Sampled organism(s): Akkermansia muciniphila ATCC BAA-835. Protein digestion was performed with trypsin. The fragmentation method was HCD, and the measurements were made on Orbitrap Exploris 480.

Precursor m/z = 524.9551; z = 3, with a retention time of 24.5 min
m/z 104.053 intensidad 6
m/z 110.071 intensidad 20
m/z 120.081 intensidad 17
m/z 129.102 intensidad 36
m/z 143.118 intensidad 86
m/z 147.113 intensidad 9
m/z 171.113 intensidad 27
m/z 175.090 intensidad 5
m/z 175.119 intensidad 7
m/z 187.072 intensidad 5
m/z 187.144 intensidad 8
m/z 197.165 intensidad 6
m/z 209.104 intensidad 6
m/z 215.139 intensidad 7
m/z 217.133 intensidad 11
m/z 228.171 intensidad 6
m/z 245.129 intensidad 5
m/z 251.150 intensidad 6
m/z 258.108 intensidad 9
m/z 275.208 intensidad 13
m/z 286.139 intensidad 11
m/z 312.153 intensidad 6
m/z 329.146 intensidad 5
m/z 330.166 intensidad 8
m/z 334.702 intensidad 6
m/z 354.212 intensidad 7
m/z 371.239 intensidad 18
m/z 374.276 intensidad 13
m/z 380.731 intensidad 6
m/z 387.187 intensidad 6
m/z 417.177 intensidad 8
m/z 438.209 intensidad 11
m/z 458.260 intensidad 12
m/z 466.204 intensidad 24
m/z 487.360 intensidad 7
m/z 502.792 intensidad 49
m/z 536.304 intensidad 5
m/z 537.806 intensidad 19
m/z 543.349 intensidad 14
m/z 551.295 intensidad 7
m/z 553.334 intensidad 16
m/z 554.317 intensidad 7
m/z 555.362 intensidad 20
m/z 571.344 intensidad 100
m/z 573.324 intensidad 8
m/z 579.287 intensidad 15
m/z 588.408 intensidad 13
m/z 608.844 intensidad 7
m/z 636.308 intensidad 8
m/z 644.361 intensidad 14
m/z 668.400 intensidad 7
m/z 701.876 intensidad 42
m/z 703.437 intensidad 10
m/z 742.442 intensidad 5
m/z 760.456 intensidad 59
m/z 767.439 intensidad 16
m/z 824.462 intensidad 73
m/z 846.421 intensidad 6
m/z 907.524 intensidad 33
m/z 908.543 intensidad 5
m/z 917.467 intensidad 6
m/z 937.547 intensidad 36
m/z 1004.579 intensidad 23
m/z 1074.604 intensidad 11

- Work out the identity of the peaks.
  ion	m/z
y1	175.119
y3	371.239
y5	555.362
y7	767.439
y8	824.462
y9	937.547
y10	1074.604
y10 2+	537.806
y11 2+	573.324
y12 2+	608.844
y13 2+	644.361
y14 2+	701.876
b2	171.113
b3	286.139
b7	636.308
y3-NH3	354.212
a2	143.118
int(DAA)	258.108
int(DAAA)	329.146
imm(H)	110.071

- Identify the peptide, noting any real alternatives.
  AVDAAAHLGPDALPVR, almost certain
Probably mixed in: KIESLPFGDTIVKK (3+, m/z 525.65): y1 147.113, y2 275.208, y3 374.276, b4 458.260, y4 487.360, b5 571.344, y5 588.408, b6 668.400, y6 703.437, y7 760.456, y8 907.524, y9 1004.579